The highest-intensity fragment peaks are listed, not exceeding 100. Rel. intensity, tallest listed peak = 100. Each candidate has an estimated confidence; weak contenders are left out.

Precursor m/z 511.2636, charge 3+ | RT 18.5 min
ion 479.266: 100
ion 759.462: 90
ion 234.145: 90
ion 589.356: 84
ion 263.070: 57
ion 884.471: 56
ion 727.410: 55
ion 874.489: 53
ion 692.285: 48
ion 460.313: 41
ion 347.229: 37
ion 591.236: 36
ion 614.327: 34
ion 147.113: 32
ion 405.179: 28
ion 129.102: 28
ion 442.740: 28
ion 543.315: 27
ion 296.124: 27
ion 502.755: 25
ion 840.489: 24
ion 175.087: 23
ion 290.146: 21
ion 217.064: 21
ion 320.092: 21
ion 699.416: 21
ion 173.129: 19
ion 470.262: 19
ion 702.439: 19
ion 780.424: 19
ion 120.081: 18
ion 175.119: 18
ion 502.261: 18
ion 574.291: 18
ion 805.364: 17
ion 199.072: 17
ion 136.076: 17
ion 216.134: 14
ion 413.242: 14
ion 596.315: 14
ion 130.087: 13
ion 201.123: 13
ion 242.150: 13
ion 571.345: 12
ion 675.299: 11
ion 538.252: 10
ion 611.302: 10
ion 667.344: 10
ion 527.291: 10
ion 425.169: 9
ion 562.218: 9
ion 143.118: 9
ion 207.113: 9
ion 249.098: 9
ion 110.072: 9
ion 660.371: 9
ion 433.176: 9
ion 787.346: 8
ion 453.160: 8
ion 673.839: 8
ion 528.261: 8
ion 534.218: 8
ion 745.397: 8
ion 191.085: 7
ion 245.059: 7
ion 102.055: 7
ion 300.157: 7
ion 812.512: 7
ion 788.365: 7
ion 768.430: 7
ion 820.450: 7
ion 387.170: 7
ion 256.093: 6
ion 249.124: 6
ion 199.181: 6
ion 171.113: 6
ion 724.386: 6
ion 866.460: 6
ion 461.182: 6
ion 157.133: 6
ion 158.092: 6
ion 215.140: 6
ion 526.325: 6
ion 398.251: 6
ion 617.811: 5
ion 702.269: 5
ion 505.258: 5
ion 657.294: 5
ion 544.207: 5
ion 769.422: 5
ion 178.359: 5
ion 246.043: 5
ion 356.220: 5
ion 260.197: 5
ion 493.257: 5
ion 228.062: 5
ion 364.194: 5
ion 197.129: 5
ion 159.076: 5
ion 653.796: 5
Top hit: RQIESILTGEDDR
Certainty: 99%
Mods: none
Molecular formula: C62H106N20O25
Monoisotopic mass: 1530.7638 Da
Precursor error: +3.4 ppm
Matched intensity: 22%
Cleavages seen: 10 of 12
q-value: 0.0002
Protein: Phospho-2-dehydro-3-deoxyheptonate aldolase (VC_1507, Q9KRX6)
Organism: Vibrio cholerae
Precursor neutral mass: 1530.769 Da
Order taken from the database: R1-I3
Fragment annotation:
175.119 → y1 +R
290.146 → y2 +D
405.179 → y3 +D
534.218 → y4 +E
591.236 → y5 +G
296.124 → y5^2
692.285 → y6 +T
805.364 → y7 +L
398.251 → b3 +RQI
527.291 → b4 +E
614.327 → b5 +S
727.410 → b6 +I
840.489 → b7 +L
158.092 → y1-17
596.315 → b5-18
699.416 → a6
505.258 → precursor-18^3
102.055 → immonium E

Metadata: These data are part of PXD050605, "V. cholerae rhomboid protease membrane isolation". The sample was prepared from Vibrio cholerae O1 biovar El Tor str. N16961. The protease here was trypsin. Spectra were acquired on Orbitrap Fusion Lumos.